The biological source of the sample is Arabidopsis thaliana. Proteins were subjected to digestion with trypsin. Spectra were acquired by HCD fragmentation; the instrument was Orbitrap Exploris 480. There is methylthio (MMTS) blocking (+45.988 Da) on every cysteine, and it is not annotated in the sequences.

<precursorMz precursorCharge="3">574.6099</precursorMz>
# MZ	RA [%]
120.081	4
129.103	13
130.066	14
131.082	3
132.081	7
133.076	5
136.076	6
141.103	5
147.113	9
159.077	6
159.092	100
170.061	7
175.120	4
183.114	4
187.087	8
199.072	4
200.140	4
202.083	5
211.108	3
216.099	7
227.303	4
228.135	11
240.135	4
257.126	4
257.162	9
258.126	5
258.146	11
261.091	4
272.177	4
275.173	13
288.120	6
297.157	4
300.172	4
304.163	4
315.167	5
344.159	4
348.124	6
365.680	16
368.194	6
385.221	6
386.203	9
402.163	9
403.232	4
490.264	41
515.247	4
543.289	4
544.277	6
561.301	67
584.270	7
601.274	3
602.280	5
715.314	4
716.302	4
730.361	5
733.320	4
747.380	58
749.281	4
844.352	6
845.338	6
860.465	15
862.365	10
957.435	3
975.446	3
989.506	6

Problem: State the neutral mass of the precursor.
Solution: Mass (neutral) 1720.808 Da, computed as (m/z − 1.00728) × 3.

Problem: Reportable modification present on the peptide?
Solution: Nope.

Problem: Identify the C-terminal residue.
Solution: K, that is, lysine.

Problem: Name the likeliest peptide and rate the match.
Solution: INSAESMELWASQQK (firm, 99%)

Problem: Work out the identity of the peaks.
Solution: 159.092: immonium W, 561.301: y5, 747.380: y6, 490.264: y4, 365.680: y6-NH3++, 860.465: y7, 275.173: y2, 129.103: y1-H2O, 258.146: y2-NH3, 228.135: b2, 862.365: b8, 402.163: int(NSAE), 386.203: b4, 257.162: y2-H2O, 147.113: y1, 216.099: int(SQ), 584.270: b6-H2O, 348.124: int(ESM), 288.120: int(SAE), 989.506: y8, 159.077: int(SA), 368.194: b4-H2O, 385.221: y3-H2O, 845.338: b8-NH3, 844.352: b8-H2O, 544.277: y5-NH3, 602.280: b6, 315.167: b3, 202.083: int(NS), 258.126: int(WA), 261.091: int(ME), 543.289: y5-H2O, 403.232: y3, 515.247: b5, 300.172: int(LW), 297.157: b3-H2O, 344.159: int(SQQ), 733.320: b7, 272.177: int(LW-CO), 257.126: int(QQ), 715.314: b7-H2O, 200.140: a2, 131.082: int(SA-CO), 211.108: b2-NH3, 975.446: b9, 957.435: b9-H2O

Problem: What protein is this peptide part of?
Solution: Sucrose-phosphate synthase 1 (SPS1, Q94BT0), residues 150 to 164.